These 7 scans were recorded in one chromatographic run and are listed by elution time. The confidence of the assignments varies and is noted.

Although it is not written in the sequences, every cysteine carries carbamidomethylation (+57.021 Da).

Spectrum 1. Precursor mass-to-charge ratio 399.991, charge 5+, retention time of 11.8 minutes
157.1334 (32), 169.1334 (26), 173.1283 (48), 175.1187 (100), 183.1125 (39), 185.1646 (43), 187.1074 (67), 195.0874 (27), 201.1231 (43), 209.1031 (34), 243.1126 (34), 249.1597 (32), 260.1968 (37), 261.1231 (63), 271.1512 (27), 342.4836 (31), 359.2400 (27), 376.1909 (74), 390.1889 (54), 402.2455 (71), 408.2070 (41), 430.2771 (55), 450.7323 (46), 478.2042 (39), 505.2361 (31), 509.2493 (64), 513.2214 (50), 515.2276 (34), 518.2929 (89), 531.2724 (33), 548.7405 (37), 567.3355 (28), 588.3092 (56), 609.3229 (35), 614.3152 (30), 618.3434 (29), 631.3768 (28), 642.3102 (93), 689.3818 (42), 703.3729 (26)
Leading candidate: NRHYAHMDAPGHADYIK 0.99
Peak assignments: {"b5+": 642.3102, "b6++": 390.1889, "b8++": 513.2214, "y8++": 450.7323, "b3+": 408.2070, "internal-PGHAD": 478.2042, "y2+": 260.1968, "b9++": 548.7405, "y5+": 609.3229, "b8+++": 342.4836, "a5+": 614.3152, "b2+": 271.1512}

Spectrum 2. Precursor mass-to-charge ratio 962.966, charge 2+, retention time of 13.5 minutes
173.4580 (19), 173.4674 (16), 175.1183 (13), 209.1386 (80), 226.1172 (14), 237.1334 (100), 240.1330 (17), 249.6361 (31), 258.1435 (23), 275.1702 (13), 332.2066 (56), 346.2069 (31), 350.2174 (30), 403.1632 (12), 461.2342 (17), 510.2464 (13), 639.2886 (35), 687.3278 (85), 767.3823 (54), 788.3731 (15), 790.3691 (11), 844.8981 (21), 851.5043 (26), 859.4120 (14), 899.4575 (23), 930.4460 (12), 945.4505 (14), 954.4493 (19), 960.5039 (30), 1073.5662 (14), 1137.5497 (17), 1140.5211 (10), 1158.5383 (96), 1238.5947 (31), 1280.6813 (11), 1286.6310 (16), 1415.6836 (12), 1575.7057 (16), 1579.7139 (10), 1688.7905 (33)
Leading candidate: HVLCEKPMAATPEDAQK 0.99
Peak assignments: {"b2+": 237.1334, "y11+": 1158.5383, "y6+": 687.3278, "a2+": 209.1386, "b3-H2O+": 332.2066, "b6+": 767.3823, "b5+": 639.2886, "y15+": 1688.7905, "b11+": 1238.5947, "y3+": 346.2069, "b3+": 350.2174, "y2-NH3+": 258.1435, "y15++": 844.8981, "p-NH3++": 954.4493, "b10+": 1137.5497, "y4+": 461.2342, "y14+": 1575.7057, "y12+": 1286.6310, "y7+": 788.3731, "y8+": 859.4120, "b4+": 510.2464, "y2+": 275.1702, "y13+": 1415.6836, "internal-LCE": 403.1632, "y9+": 930.4460, "b14++": 790.3691, "y11-H2O+": 1140.5211, "b14+": 1579.7139}

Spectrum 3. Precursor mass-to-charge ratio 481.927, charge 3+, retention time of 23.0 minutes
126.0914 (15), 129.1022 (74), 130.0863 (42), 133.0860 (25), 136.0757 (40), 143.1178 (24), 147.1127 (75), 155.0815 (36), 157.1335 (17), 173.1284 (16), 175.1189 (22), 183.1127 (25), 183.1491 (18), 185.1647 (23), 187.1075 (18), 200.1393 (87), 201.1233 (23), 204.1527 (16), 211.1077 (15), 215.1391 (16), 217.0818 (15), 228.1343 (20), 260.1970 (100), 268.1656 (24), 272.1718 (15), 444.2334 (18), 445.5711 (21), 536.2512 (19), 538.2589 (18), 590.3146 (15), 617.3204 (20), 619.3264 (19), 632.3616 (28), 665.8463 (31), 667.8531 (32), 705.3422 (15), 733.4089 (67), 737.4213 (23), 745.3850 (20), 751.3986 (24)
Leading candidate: LPGITEKDTNDIK 0.99
Peak assignments: {"y2+": 260.1970, "y1+": 147.1127, "y1-H2O+": 129.1022, "y1-NH3+": 130.0863, "y12++": 665.8463, "b3+": 268.1656, "y11++": 617.3204, "a2+": 183.1491, "y12+++": 444.2334, "y5+": 590.3146, "y6+": 705.3422}

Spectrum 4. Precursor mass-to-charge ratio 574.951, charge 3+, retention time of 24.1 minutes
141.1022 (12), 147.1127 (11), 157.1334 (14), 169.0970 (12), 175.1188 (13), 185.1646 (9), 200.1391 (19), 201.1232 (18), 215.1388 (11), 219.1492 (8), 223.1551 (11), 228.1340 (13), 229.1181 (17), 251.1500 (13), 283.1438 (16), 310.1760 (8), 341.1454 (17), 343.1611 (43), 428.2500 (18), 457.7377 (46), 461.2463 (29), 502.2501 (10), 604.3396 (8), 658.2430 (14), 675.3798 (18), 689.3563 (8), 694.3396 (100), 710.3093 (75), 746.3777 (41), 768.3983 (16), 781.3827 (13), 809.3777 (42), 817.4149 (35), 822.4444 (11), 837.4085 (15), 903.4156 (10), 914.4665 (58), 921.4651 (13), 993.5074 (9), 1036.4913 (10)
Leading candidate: HIGADTDVPAGDIGTGAR 0.90
Peak assignments: {"b7+": 710.3093, "y10+": 914.4665, "y10++": 457.7377, "internal-GDIG": 343.1611, "b8+": 809.3777, "y8+": 746.3777, "y9+": 817.4149, "y5+": 461.2463, "internal-DI-CO": 201.1232, "internal-DI": 229.1181, "internal-PAGD": 341.1454, "b2+": 251.1500, "y1+": 175.1188, "a8+": 781.3827, "internal-PA-CO": 141.1022, "internal-PA": 169.0970, "a2+": 223.1551, "y7+": 689.3563}

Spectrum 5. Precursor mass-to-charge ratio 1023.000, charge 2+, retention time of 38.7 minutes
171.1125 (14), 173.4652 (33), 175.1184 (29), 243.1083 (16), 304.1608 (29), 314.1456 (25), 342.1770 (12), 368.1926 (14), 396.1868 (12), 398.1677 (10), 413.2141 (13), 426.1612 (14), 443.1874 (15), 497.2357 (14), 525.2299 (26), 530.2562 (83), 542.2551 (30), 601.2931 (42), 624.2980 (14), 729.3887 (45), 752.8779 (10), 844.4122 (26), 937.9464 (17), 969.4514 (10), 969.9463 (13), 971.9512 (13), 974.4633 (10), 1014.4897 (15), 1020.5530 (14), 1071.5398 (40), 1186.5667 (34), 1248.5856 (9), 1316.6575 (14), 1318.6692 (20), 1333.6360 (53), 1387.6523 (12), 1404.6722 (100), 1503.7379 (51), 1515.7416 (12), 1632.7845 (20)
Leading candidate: VAGNAEVAFDNIDKAPEER 0.99
Peak assignments: {"y12+": 1404.6722, "y4+": 530.2562, "y11+": 1333.6360, "y13+": 1503.7379, "y6+": 729.3887, "y5+": 601.2931, "y9+": 1071.5398, "y10+": 1186.5667, "b6+": 542.2551, "y2+": 304.1608, "y1+": 175.1184, "b6-NH3+": 525.2299, "y7+": 844.4122, "internal-AGNA": 314.1456, "y14+": 1632.7845, "y17++": 937.9464, "internal-AGN": 243.1083, "p-NH3++": 1014.4897, "b7-NH3+": 624.2980, "b2+": 171.1125, "b5+": 413.2141, "b15+": 1515.7416, "b4+": 342.1770, "y12-NH3+": 1387.6523, "b5-NH3+": 396.1868, "b10+": 974.4633}

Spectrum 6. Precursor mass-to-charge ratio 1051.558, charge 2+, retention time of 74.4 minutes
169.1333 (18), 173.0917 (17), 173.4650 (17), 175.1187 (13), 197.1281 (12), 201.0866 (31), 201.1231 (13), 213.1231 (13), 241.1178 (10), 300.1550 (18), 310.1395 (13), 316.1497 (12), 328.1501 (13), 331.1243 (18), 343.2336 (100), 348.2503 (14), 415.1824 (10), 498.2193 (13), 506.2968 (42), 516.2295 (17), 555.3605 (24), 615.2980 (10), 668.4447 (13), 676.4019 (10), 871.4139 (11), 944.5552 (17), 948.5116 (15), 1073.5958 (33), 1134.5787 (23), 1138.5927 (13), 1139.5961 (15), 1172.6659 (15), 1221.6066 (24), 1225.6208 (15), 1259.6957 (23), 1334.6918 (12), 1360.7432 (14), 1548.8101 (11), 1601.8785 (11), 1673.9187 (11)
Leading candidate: TNDVAGDGTTTATLLAQAIIR 0.60
Peak assignments: {"b3+": 331.1243, "y1+": 175.1187, "y16+": 1601.8785}

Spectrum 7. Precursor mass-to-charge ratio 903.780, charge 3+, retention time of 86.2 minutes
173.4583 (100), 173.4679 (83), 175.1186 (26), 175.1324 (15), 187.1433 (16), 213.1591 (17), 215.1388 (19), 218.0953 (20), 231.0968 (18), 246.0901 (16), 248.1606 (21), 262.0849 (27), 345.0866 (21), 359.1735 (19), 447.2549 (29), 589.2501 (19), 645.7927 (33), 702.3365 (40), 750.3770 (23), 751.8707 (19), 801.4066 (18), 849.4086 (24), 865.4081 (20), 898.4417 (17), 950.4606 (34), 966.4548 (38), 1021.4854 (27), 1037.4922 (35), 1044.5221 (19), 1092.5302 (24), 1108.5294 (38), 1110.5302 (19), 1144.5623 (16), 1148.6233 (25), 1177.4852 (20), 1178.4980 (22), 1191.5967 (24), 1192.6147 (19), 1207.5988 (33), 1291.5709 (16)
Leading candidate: NMITGAAQM[+15.9949]DGAILVVAATDGVM[+15.9949]AQTK 0.85
Peak assignments: {"y11+": 1108.5294, "y9+": 966.4548, "y10+": 1037.4922, "y12+": 1207.5988, "y4+": 447.2549, "y7+": 750.3770, "b12+ iso1": 1178.4980, "y2+": 248.1606, "b12+": 1177.4852, "y8+": 865.4081, "a2+": 218.0953, "b3+": 359.1735, "y8-CH4SO+": 801.4066, "b2+": 246.0901}

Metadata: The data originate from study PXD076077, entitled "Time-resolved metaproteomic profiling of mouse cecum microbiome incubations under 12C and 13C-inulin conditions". Peptides were generated by digestion with trypsin. Spectra were acquired by HCD fragmentation; the instrument was Orbitrap Fusion.